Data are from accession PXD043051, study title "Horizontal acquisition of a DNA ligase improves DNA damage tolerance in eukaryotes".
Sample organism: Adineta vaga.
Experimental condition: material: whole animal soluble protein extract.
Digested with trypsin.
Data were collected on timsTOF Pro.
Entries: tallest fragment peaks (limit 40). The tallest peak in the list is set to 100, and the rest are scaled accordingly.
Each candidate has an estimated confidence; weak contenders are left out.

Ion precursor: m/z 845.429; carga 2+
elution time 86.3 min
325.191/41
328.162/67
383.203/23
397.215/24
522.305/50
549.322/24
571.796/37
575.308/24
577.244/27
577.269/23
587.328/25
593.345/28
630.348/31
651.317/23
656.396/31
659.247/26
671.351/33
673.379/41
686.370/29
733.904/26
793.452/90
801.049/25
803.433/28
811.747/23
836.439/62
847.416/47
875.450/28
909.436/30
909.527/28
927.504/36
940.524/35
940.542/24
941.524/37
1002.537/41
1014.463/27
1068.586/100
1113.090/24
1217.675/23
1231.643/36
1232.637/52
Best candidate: VNNMYQFSLSAFLR
Confidence: 90%
Share of listed intensity explained: 31%; Observed mass: 1688.843 Da; Residues whose order the peaks leave open: V1-N3, S8-L9, S10-R14
Fragment ions:
325.191/41 [?]
328.162/67 [b3]
383.203/23 [?]
397.215/24 [?]
522.305/50 [?]
549.322/24 [?]
571.796/37 [?]
575.308/24 [?]
577.244/27 [?]
577.269/23 [?]
587.328/25 [?]
593.345/28 [y5]
630.348/31 [?]
651.317/23 [?]
656.396/31 [?]
659.247/26 [?]
671.351/33 [?]
673.379/41 [?]
686.370/29 [?]
733.904/26 [?]
793.452/90 [y7]
801.049/25 [?]
803.433/28 [?]
811.747/23 [?]
836.439/62 [?]
847.416/47 [?]
875.450/28 [?]
909.436/30 [?]
909.527/28 [?]
927.504/36 [?]
940.524/35 [y8]
940.542/24 [?]
941.524/37 [y8 13C]
1002.537/41 [?]
1014.463/27 [?]
1068.586/100 [y9]
1113.090/24 [?]
1217.675/23 [?]
1231.643/36 [y10]
1232.637/52 [y10 13C]